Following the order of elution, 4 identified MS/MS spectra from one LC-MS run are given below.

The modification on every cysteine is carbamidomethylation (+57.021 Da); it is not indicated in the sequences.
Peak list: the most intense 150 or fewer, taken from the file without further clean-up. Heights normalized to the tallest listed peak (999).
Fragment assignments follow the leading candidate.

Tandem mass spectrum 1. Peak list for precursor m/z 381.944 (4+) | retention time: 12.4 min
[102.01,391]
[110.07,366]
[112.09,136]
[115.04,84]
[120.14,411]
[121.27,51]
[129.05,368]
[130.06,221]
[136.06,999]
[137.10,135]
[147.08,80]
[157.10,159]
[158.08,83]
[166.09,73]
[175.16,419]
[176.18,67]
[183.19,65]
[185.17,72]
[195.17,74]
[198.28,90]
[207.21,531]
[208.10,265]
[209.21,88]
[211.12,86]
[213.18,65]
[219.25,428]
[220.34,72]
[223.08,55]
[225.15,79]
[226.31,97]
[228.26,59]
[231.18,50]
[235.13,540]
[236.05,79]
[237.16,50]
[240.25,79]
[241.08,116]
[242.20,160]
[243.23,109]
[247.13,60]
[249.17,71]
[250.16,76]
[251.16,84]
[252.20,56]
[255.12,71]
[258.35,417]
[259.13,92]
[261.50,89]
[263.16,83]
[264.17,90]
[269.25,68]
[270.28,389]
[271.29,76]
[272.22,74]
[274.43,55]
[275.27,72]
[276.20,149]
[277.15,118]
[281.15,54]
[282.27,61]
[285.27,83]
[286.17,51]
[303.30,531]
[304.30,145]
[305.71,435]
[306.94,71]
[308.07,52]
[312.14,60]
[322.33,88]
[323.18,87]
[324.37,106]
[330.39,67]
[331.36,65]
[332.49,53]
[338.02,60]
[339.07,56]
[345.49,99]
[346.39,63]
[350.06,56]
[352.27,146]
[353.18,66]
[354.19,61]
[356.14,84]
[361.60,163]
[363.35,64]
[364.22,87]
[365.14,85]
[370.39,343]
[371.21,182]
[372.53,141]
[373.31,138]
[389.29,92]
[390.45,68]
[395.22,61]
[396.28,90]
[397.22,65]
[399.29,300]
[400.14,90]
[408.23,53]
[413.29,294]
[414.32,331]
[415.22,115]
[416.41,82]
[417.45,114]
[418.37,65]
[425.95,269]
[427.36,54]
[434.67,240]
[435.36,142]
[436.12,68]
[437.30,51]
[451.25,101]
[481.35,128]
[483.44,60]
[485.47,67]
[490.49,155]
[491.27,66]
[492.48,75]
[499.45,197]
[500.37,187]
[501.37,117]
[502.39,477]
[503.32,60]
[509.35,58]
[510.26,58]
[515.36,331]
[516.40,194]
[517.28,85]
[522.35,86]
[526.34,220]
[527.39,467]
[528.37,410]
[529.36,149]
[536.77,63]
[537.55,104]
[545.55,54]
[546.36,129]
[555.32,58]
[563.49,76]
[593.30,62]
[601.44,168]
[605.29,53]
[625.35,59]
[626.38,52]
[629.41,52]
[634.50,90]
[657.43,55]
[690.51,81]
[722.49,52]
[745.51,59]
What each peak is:
y1+ 175.16
y6++ 370.39
y8++ 499.45
b2+ 270.28
b3+ 399.29
b5+ 657.43
a1+ 129.05
immonium H 110.07
b3+ isotope 400.14
Shortlist:
  RLEEEEEAAHRR [0.99]
Backbone bonds with an ion: 6 of 11; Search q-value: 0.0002; Protein's organism: Toxoplasma gondii; Measured neutral mass: 1523.747 Da; Order not shown by the fragments: R1-L2, E7-R11

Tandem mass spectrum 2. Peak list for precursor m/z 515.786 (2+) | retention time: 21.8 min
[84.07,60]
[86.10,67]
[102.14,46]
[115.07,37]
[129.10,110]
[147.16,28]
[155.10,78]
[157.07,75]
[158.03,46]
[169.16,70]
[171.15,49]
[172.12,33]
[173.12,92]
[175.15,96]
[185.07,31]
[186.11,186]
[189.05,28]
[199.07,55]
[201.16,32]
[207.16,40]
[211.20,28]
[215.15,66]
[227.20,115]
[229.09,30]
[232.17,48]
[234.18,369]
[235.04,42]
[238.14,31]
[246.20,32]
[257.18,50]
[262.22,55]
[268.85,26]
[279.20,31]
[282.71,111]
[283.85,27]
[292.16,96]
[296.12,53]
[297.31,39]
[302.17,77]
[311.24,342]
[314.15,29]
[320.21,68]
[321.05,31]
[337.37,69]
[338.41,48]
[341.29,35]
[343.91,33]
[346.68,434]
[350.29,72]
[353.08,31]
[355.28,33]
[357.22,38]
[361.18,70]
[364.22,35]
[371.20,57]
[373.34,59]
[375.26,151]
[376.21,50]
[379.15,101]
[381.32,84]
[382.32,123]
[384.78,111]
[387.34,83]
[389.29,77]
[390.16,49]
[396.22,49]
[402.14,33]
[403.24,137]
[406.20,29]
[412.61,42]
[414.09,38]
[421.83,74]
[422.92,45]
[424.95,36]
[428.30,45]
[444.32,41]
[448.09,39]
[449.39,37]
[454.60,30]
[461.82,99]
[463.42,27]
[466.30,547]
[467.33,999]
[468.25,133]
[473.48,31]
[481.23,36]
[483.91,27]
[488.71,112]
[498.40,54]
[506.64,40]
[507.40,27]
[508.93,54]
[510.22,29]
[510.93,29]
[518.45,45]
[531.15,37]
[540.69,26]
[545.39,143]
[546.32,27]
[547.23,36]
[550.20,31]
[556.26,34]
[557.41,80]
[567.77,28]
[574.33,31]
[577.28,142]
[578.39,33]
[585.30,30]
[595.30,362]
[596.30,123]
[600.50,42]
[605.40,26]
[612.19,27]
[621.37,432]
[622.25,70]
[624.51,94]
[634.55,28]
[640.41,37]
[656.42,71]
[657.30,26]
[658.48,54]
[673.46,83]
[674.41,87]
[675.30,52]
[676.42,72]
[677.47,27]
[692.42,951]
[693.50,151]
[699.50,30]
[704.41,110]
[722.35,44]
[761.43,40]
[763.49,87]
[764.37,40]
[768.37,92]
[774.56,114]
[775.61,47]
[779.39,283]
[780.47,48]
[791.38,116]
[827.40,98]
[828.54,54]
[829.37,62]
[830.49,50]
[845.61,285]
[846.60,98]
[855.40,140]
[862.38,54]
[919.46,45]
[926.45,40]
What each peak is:
y1+ 175.15
y2+ 262.22
y3+ 375.26
y5+ 545.39
y6+ 673.46
y7+ 774.56
y8+ 845.61
b2+ 186.11
b3+ 257.18
b2-NH3+ 169.16
b4-NH3+ 341.29
immonium L/I 86.10
y3+ isotope 376.21
y5+ isotope 546.32
y7+ isotope 775.61
y8+ isotope 846.60
Shortlist:
  GQATQGLLSR [0.90]
Backbone bonds with an ion: 7 of 9; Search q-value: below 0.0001; Protein's organism: Toxoplasma gondii; Measured neutral mass: 1029.557 Da; Order not shown by the fragments: G1-Q2, G6-L7

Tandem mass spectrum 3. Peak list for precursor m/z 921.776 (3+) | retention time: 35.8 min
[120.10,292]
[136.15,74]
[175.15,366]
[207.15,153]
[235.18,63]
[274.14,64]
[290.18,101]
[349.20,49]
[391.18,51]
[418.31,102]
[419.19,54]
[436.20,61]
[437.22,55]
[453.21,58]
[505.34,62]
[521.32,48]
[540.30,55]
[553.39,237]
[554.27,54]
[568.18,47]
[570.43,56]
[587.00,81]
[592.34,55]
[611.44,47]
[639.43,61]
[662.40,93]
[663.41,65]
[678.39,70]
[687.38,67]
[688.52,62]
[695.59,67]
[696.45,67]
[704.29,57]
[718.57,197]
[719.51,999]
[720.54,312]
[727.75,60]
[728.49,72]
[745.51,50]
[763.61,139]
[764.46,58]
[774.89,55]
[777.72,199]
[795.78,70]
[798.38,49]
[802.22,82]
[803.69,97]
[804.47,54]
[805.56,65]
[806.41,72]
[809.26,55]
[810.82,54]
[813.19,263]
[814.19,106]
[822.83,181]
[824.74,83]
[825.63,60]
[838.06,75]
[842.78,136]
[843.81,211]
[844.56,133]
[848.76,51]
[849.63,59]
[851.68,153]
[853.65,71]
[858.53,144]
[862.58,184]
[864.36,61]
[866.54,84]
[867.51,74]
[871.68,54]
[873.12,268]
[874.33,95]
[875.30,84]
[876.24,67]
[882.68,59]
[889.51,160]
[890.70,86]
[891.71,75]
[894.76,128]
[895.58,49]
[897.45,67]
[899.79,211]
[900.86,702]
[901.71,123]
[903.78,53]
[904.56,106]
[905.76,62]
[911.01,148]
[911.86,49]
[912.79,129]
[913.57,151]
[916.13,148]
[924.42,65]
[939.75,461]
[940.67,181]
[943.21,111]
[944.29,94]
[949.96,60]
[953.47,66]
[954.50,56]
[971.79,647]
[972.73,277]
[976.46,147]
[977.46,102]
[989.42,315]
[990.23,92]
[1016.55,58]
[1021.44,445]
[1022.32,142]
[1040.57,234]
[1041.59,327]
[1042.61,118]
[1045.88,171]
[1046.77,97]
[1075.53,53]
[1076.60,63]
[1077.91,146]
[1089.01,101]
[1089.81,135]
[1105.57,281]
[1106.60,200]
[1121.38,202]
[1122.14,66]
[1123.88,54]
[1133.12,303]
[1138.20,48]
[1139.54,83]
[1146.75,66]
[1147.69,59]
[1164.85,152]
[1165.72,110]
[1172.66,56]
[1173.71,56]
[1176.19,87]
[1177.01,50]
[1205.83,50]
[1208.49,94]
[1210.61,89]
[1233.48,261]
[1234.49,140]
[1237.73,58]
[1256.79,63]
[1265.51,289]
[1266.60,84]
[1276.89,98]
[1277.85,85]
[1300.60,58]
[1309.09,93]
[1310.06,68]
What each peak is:
y1+ 175.15
y2+ 290.18
y6+ 662.40
y7+ 809.26
y8+ 866.54
y9+ 953.47
y10+ 1040.57
y11+ 1139.54
y12+ 1210.61
y19++ 943.21
y20++ 971.79
y21++ 1021.44
y22++ 1077.91
y25++ 1208.49
y27++ 1265.51
y28++ 1309.09
b2+ 235.18
b4+ 349.20
b5+ 436.20
b11+ 1016.55
b12+ 1172.66
b12++ 587.00
b17++ 777.72
b18++ 813.19
b19++ 862.58
b27++ 1237.73
b3-H2O+ 274.14
a2+ 207.15
y23++ or y11-H2O+ 1121.38
parent-H2O+++ 916.13
immonium F 120.10
Shortlist:
  FSGGSSSLVGHRPAGGVAVSSGM(+15.99)GSVEDR [0.99]
Backbone bonds with an ion: 19 of 28; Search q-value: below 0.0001; Protein's organism: Toxoplasma gondii; Measured neutral mass: 2762.306 Da; Order not shown by the fragments: P13-V17, G24-E27

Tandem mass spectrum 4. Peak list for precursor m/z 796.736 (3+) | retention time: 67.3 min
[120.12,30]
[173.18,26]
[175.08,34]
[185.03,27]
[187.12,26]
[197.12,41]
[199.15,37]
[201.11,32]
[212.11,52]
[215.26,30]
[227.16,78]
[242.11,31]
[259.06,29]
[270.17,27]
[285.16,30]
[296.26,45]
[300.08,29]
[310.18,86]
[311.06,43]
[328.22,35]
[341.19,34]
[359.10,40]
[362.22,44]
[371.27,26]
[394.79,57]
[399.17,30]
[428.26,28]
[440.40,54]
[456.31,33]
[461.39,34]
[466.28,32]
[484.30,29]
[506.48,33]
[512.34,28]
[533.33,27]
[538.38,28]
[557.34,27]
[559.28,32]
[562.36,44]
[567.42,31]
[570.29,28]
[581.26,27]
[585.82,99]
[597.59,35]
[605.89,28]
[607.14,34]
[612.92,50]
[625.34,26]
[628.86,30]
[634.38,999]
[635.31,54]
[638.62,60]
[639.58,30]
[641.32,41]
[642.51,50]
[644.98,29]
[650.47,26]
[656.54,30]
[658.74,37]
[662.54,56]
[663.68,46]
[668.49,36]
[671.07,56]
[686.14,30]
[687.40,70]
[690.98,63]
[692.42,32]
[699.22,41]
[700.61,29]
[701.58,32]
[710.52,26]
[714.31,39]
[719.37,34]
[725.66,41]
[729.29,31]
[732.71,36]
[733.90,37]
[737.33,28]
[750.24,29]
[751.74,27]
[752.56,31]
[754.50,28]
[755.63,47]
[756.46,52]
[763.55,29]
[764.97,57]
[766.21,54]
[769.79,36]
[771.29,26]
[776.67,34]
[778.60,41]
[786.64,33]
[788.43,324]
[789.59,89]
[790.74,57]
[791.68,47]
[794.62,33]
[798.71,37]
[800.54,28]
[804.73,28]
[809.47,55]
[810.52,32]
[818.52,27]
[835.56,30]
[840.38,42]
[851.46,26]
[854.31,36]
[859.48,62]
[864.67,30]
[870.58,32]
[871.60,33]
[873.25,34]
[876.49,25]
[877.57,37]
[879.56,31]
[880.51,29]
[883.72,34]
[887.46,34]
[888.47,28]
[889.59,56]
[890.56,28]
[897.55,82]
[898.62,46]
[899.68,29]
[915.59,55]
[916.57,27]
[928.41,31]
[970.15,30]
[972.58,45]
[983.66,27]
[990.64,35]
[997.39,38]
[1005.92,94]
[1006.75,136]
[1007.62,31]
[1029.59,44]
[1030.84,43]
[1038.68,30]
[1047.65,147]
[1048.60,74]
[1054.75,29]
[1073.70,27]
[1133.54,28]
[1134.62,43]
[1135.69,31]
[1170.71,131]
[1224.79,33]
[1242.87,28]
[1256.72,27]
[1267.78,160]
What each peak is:
y4+ 362.22
y5+ 461.39
y8+ 788.43
y9+ 889.59
y10+ 990.64
y11+ 1047.65
b2+ 199.15
b3+ 270.17
b4+ 456.31
b5+ 557.34
b9+ 915.59
b9-H2O+ 897.55
y8+ isotope 789.59
y9+ isotope 890.56
b9-H2O+ isotope 898.62
y11+ isotope 1048.60
Shortlist:
  TPAWTVGTTPETVGTTPETVGTGK [0.90]
Backbone bonds with an ion: 11 of 23; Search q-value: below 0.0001; Protein's organism: Toxoplasma gondii; Measured neutral mass: 2387.186 Da; Order not shown by the fragments: T1-P2, V6-T9, P10-V13, P17-T19, G21-K24

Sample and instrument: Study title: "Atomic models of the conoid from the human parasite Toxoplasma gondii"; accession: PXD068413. Sample from Toxoplasma gondii. The proteins underwent trypsin digestion. Mass spectrometer: Orbitrap Eclipse. Fragments were measured at unit resolution, so match them within 0.5 m/z.